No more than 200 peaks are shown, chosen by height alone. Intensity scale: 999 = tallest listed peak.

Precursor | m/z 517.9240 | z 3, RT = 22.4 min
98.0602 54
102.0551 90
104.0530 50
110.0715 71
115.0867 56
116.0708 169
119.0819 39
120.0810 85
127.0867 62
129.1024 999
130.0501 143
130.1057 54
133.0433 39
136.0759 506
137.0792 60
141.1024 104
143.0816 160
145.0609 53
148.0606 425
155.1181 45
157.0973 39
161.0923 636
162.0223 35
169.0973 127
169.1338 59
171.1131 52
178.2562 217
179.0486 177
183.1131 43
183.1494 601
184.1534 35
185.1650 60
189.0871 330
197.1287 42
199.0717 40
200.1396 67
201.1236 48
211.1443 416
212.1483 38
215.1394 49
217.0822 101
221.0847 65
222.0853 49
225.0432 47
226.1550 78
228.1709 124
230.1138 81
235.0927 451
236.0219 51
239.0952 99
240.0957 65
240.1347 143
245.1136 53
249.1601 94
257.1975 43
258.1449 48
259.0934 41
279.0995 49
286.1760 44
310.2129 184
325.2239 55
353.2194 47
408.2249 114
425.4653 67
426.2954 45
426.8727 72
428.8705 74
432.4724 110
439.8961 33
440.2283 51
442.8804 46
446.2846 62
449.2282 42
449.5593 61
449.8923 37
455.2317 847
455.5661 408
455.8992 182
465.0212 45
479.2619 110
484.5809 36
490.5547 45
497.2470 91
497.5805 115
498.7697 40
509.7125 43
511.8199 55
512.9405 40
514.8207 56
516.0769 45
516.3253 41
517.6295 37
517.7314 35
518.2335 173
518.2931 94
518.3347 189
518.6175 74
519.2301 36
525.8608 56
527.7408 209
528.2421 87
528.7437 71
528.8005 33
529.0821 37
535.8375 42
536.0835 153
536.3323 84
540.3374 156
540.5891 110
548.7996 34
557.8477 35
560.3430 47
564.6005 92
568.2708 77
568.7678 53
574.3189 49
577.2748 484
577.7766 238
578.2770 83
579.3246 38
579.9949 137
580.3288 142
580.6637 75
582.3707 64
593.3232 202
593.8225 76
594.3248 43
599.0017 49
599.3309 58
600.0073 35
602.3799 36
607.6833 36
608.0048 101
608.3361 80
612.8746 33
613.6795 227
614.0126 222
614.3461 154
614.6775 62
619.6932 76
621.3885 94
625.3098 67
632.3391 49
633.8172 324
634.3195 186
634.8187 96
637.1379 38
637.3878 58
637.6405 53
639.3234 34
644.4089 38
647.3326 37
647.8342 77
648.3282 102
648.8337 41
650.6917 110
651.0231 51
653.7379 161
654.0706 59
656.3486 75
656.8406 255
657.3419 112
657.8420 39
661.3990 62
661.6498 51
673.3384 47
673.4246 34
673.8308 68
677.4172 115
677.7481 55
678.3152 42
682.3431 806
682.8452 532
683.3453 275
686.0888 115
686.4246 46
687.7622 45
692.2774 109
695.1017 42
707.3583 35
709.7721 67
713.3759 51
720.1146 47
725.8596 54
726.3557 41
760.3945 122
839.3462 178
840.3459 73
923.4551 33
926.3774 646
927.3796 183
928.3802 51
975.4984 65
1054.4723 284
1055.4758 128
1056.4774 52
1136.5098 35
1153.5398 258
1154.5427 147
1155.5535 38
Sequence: TSPIVKSFNRNEC(+57.02), probability 0.99
Modified residues: carbamidomethylation on C13
Formula: C65H106N20O22S
Monoisotopic mass: 1550.7511 Da
Intensity explained: 38%
Cleavages seen: 9 of 12
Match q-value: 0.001
Observed mass: 1550.750 Da
Residues whose order the peaks leave open: N9-E12
Fragment assignments: y11+++ at 455.2317, y11++ at 682.3431, y7+ at 926.3774, a2+ at 161.0923, y11++ iso1 at 682.8452, y9++ at 577.2748, y11+++ iso1 at 455.5661, b2+ at 189.0871, y10++ at 633.8172, y8+ at 1054.4723, y11++ iso2 at 683.3453, y9+ at 1153.5398, y9++ iso1 at 577.7766, y8++ at 527.7408, y10++ iso1 at 634.3195, internal-PIV at 310.2129, y7+ iso1 at 927.3796, y11+++ iso2 at 455.8992, y6+ at 839.3462, y1+ at 179.0486, y9+ iso1 at 1154.5427, y8+ iso1 at 1055.4758, y5+ at 692.2774, y10++ iso2 at 634.8187, imm E at 102.0551, y8++ iso1 at 528.2421, imm F at 120.0810, y9++ iso2 at 578.2770, y9-H2O++ at 568.2708, y6+ iso1 at 840.3459, y8++ iso2 at 528.7437, y11-NH3++ at 673.8308, y10-NH3++ at 625.3098, y12++ at 725.8596, y9-H2O++ iso1 at 568.7678, y8+ iso2 at 1056.4774, y7+ iso2 at 928.3802, a3+ at 258.1449, y11-H2O++ at 673.3384, y12++ iso1 at 726.3557, imm C(cam) at 133.0433, y9+ iso2 at 1155.5535, y9-NH3+ at 1136.5098

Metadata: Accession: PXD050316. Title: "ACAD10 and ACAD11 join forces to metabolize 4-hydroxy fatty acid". The sample was prepared from Homo sapiens. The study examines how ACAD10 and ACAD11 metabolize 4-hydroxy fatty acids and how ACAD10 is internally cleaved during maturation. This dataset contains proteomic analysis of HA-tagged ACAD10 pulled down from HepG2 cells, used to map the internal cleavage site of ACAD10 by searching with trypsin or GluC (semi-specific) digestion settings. Sample details: material: cell lysate affinity pull-down; extract: anti-HA pull-down. Digestion enzyme: Glu-C. MS2 spectra: HCD, acquired on Orbitrap Fusion Lumos.